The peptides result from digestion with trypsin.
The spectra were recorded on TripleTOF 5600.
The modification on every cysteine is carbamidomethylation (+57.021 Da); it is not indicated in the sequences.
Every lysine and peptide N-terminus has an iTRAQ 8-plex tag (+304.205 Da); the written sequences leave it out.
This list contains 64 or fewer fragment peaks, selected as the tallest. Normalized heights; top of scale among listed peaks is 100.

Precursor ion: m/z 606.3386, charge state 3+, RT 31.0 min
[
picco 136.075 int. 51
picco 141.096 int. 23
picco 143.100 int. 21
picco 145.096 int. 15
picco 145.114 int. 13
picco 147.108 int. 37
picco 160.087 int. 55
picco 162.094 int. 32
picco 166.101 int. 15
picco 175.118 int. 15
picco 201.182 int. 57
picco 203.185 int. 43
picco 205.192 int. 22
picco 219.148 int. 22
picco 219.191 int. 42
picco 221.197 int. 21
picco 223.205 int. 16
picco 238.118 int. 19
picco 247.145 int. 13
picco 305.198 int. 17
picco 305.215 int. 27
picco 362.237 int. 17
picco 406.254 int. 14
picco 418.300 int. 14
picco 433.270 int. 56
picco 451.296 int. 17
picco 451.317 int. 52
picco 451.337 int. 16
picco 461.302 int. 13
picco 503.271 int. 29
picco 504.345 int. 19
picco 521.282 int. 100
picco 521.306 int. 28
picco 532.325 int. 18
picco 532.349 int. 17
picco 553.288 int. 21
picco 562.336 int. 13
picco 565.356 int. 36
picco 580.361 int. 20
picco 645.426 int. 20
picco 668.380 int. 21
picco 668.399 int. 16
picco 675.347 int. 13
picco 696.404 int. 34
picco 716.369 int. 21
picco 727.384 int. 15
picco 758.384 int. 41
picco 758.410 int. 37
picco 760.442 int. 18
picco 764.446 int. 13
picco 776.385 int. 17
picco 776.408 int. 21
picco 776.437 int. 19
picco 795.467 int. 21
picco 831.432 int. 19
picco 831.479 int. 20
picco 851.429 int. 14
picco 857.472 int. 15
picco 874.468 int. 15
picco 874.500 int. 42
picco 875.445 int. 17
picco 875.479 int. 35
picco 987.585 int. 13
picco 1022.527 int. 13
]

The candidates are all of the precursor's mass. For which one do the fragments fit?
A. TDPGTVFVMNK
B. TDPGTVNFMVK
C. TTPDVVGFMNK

Candidate A, TDPGTVFVMNK. Matched b and y ion counts: 10 for A, 6 for B and 4 for C.

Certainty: 0.99
Matched peaks: 451.317 y1 +K, 565.356 y2 +N, 696.404 y3 +M, 795.467 y4 +V, 521.306 y6 2+ +VF, 406.254 b1 +T, 521.282 b2 +D, 776.408 b5 +PGT, 875.479 b6 +V, 1022.527 b7 +F, 503.271 b2-H2O, 758.410 b5-H2O, 857.472 b6-H2O